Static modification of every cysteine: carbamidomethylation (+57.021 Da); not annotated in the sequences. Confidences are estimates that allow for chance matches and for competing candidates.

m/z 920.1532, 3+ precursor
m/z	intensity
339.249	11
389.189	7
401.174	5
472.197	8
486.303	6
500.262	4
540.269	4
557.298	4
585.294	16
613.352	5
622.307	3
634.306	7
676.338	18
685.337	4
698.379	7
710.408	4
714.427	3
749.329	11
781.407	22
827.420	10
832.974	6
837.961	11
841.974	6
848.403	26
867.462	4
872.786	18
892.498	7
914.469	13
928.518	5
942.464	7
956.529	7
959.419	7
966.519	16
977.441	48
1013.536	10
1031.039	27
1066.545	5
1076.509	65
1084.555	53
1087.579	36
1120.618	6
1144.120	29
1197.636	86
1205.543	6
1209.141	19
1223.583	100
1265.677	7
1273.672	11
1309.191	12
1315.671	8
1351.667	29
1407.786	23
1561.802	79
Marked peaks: 634.306 is y5, 749.329 is y6, 848.403 is y7, 977.441 is y8, 1076.509 is y9, 1223.583 is y10, 1351.667 is y11, 676.338 is y11^2, 1561.802 is y13, 781.407 is y13^2, 837.961 is y14^2, 966.519 is y16^2, 1031.039 is y17^2, 1087.579 is y18^2, 1144.120 is y19^2, 472.197 is b5, 585.294 is b6, 698.379 is b7, 827.420 is b8, 1084.555 is b10, 1197.636 is b11, 1407.786 is b13, 841.974 is b15^2, 959.419 is y8-H2O, 1066.545 is b10-H2O, 832.974 is b15-H2O^2, 914.469 is precursor-NH3^3
Candidate: AAAEELLEKEIPLKFVEVDEEQTK
How sure: 99%
Other possibilities: -
Modifications: none
Molecular formula: C123H200N28O43
Theoretical neutral mass: 2757.4324 Da
Precursor mass error: +1.9 ppm
Intensity explained: 80%
Bonds covered: 13 of 23
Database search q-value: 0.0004
Observed mass: 2757.438 Da
Order taken from the database: A1-E5, K9-E10, P12-L13, E20-K24

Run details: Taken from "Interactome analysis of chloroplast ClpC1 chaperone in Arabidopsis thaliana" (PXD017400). The sample analysed here came from Arabidopsis thaliana. Sample details: material: rosette leaf, StrepTactin affinity eluate. Enzymatic digestion was performed using trypsin. Analysis was carried out on Q Exactive.